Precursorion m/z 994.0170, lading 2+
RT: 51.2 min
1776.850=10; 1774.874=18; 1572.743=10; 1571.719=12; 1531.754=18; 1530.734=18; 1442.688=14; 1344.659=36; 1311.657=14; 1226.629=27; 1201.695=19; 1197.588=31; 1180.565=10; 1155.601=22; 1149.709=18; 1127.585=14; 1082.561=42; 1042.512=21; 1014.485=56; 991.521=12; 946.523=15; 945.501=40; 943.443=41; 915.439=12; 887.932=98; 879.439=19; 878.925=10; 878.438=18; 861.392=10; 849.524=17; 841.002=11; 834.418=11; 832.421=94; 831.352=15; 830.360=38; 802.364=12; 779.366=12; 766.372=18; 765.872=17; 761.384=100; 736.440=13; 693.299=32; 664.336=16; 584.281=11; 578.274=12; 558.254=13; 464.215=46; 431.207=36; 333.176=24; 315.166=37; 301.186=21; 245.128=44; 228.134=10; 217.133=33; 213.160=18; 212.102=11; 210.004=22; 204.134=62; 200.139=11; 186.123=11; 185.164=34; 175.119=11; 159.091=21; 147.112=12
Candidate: VLPFWFDHIAPSIMEGK (99%)
Modifications: none | Molecular formula: C96H139N21O23S | Calculated monoisotopic mass: 1986.0073 Da | Intensity explained: 68% | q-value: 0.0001 | Taxon: Toxoplasma gondii | Observed mass: 1986.019 Da | Stretches of unproven order: V1-L2, P3-F4, S12-I13
What each peak is:
| m/z | ion |
|---|---|
| 147.112 | y(1) |
| 204.134 | y(2) |
| 333.176 | y(3) |
| 464.215 | y(4) |
| 664.336 | y(6) |
| 761.384 | y(7) |
| 832.421 | y(8) |
| 945.501 | y(9) |
| 1082.561 | y(10) |
| 1197.588 | y(11) |
| 1344.659 | y(12) |
| 1530.734 | y(13) |
| 765.872 | y(13) 2+ |
| 1774.874 | y(15) |
| 887.932 | y(15) 2+ |
| 213.160 | b(2) |
| 1042.512 | b(8) |
| 1155.601 | b(9) |
| 1226.629 | b(10) |
| 186.123 | y(2)-H2O |
| 315.166 | y(3)-H2O |
| 1180.565 | y(11)-NH3 |
| 878.925 | y(15)-H2O 2+ |
| 185.164 | a(2) |
| 217.133 | internal PF-CO |
| 245.128 | internal PF |
| 431.207 | internal PFW |
| 558.254 | internal PSIME |
| 578.274 | internal PFWF |
| 693.299 | internal PFWFD |
| 830.360 | internal PFWFDH |
| 159.091 | imm W |
| 766.372 | y(13) 2+ iso1 |

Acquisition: Source organism: Toxoplasma gondii GT1. The sample: material: tachyzoites. Proteins were subjected to digestion with trypsin. The instrument was Q Exactive.